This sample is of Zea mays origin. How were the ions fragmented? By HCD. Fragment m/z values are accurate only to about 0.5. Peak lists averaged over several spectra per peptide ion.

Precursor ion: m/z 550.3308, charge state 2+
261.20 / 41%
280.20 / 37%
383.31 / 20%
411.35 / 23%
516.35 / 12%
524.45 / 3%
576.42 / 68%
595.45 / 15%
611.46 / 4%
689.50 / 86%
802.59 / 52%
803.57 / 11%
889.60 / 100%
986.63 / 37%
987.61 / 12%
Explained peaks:
mz,ion
261.20,y2+
576.42,y5+
689.50,y6+
802.59,y7+
889.60,y8+
986.63,y9+
411.35,b4+
524.45,b5+
595.45,b6+
280.20,b3-H2O+
383.31,a4+
803.57,y7+ isotope
987.61,y9+ isotope
Rank 1: IPSIIAMINK
Est. probability: 99%
Modified residues: none; Formula: C50H90N12O13S; Theoretical neutral mass: 1098.6471 Da; Share of listed intensity explained: 97%